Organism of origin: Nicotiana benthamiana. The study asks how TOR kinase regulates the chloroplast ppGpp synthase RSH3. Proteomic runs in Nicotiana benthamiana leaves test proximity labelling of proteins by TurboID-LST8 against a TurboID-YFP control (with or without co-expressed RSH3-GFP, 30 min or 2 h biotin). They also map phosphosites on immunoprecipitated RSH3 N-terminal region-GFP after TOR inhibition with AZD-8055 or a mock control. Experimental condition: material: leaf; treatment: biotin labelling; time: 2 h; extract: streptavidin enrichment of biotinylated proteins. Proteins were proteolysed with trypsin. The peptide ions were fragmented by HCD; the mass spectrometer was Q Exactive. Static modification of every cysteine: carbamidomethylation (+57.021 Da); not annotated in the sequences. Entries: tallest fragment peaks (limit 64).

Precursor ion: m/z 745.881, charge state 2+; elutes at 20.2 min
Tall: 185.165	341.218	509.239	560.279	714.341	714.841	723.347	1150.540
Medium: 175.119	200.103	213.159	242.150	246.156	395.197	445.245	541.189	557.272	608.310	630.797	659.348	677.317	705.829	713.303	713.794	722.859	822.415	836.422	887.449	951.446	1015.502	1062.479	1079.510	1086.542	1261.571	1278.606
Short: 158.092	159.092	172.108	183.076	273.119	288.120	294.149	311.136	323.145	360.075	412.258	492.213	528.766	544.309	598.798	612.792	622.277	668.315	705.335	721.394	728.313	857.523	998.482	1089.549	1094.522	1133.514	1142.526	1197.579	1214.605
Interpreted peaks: 294.149: y2 +M(ox)K, 395.197: y3 +T, 509.239: y4 +N, 608.310: y5 +V, 721.394: y6 +L, 836.422: y7 +D, 951.446: y8 +D, 1079.510: y9 +Q, 1150.540: y10 +A, 1278.606: y11 +Q, 213.159: b2 +VL, 341.218: b3 +Q, 412.258: b4 +A, 445.245: y4-64, 492.213: y4-17, 544.309: y5-64, 887.449: y8-64, 1015.502: y9-64, 1062.479: y9-17, 1086.542: y10-64, 1133.514: y10-17, 1214.605: y11-64, 1261.571: y11-17, 630.797: y11-18^2, 185.165: a2
Peptide: VLQAQDDLVNTM(ox)K
Reliability: 0.99
Chemical formula: C62H107N17O23S
Calculated monoisotopic mass: 1489.7446 Da
Matched intensity: 43%
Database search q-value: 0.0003
Neutral mass: 1489.747 Da